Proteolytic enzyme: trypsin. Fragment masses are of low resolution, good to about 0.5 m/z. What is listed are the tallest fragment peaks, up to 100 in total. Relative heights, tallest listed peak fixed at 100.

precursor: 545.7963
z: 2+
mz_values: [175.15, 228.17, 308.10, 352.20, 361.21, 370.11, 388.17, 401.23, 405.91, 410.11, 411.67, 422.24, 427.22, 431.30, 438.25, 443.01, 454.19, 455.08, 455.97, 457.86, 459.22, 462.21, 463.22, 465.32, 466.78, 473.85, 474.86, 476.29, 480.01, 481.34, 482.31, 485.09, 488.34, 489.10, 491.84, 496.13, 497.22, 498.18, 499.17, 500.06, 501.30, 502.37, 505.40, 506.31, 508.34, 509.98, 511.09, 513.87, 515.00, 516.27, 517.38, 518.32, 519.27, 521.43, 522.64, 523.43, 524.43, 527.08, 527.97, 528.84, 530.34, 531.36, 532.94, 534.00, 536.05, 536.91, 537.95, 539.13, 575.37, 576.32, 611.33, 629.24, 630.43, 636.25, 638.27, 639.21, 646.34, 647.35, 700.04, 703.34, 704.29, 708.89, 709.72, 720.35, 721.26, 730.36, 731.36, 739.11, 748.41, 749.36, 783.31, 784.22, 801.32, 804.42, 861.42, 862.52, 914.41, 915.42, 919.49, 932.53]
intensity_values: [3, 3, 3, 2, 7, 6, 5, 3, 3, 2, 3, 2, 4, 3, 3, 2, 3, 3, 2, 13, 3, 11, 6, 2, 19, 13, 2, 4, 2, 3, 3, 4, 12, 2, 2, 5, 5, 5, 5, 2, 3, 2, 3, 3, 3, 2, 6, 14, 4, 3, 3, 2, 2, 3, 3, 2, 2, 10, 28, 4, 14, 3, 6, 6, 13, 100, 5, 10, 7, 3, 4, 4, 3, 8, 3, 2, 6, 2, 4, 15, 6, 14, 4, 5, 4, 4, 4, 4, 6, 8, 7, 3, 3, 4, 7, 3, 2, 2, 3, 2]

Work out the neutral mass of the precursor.
Subtract 1.00728 from the m/z and multiply the result by 2: 1089.578 Da.

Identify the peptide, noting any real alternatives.
#1 SAAGTGAITSVR 99%

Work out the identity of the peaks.
* 175.15 = y1
* 361.21 = y3
* 462.21 = y4
* 575.37 = y5
* 646.34 = y6
* 703.34 = y7
* 804.42 = y8
* 861.42 = y9
* 932.53 = y10
* 466.78 = y10²⁺
* 388.17 = b5
* 516.27 = b7
* 629.24 = b8
* 730.36 = b9
* 457.86 = y10-H2O²⁺
* 370.11 = b5-H2O
* 498.18 = b7-H2O
* 536.91 = precursor-H2O²⁺
* 576.32 = y5+i
* 647.35 = y6+i
* 704.29 = y7+i
* 862.52 = y9+i

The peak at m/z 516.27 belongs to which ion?
The annotation at m/z 516.27 is b7, which stands for the first 7 residues (SAAGTGA), charge 1+.

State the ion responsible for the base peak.
You are looking at precursor-H2O²⁺ at m/z 536.91, which corresponds to the whole peptide after loss of water.